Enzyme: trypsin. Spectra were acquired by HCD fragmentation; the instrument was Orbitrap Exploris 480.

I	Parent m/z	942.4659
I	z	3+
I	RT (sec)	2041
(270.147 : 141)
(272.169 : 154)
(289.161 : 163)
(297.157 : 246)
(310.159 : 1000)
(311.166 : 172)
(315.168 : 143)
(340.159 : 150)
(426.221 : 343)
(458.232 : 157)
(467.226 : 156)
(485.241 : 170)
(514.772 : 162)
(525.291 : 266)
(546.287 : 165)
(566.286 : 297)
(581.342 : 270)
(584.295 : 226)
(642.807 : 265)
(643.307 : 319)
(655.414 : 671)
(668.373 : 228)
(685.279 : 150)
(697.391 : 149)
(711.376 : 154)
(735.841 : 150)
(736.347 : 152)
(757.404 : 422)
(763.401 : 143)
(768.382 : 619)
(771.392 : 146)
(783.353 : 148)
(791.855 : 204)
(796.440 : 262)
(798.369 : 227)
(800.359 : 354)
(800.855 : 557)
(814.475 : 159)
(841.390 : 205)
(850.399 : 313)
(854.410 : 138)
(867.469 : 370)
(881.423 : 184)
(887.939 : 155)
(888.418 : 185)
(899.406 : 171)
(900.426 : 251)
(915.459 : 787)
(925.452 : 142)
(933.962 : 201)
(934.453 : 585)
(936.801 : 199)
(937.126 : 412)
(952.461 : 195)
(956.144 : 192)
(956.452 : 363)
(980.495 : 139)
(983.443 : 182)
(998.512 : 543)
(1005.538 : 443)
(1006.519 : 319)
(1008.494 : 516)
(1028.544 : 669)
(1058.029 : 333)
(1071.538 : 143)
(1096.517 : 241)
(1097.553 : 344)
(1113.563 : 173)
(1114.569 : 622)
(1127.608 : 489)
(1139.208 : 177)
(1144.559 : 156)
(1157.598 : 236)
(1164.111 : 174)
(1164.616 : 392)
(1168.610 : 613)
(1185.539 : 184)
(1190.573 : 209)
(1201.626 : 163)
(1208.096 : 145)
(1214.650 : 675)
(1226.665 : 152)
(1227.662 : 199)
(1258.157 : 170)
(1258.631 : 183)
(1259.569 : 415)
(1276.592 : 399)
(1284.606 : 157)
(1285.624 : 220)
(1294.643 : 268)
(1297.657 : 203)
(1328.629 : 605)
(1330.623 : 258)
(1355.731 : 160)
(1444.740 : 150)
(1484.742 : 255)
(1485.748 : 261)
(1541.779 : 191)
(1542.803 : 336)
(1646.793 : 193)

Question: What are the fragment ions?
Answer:
y2: 289.161
y3: 426.221
y4: 525.291
y5: 711.376
y6: 768.382
y7: 915.459
y7^2+: 458.232
y8: 1028.544
y8^2+: 514.772
y9: 1127.608
y10: 1226.665
y11: 1355.731
y12: 1484.742
y13: 1541.779
y13^2+: 771.392
b3: 340.159
b6: 685.279
b7: 798.369
b8: 899.406
b11: 1185.539
b12: 1284.606
b12^2+: 642.807
b14^2+: 735.841
b15^2+: 800.359
b20^2+: 1058.029
y23-17^2+: 1285.624
b15-17^2+: 791.855
b16-17^2+: 841.390
p-17^3+: 936.801
int TNV-18: 297.157
int TNV: 315.168
b12^2+ 13C: 643.307
b14^2+ 13C: 736.347
b15^2+ 13C: 800.855
y10 13C: 1227.662
y12 13C: 1485.748

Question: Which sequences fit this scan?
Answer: THTC[+57.0215]GQLTATNVGEEVVLFGWVHNR (confident, 99%)